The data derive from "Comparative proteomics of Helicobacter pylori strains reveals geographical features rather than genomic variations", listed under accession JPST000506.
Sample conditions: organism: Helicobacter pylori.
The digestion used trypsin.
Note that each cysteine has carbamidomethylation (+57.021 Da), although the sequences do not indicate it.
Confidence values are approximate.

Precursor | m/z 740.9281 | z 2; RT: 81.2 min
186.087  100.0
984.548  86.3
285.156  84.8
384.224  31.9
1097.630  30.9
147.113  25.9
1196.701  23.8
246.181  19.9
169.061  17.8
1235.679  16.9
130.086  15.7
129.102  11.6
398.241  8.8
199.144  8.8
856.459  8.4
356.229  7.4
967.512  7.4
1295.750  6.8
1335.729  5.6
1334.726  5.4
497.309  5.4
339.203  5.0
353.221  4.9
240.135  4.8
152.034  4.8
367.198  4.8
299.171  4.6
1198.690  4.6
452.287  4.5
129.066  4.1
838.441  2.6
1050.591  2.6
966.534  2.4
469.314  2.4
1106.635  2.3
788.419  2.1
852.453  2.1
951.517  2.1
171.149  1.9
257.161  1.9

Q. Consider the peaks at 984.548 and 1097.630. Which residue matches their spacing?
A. Observed 113.082, residue mass 113.084, matched to leucine or isoleucine (L/I).

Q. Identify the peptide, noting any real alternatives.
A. GQVVIPVRQEEVK (confidence 0.99)

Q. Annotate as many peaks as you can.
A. 129.10 -> y1-H2O; 130.09 -> y1-NH3; 147.11 -> y1; 169.06 -> b2-NH3; 171.15 -> internal VV-CO; 186.09 -> b2; 199.14 -> internal VV; 246.18 -> y2; 257.16 -> a3; 285.16 -> b3; 356.23 -> a4; 367.20 -> b4-NH3; 384.22 -> b4; 469.31 -> a5; 497.31 -> b5; 788.42 -> y6; 966.53 -> y8-H2O; 967.51 -> y8-NH3; 984.55 -> y8; 1097.63 -> y9; 1106.64 -> b10; 1196.70 -> y10; 1235.68 -> b11

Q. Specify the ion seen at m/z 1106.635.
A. The peak at m/z 1106.635 is b10: the first 10 residues (GQVVIPVRQE), charge 1+.

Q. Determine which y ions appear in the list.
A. y1, y2, y6, y8, y9 and y10.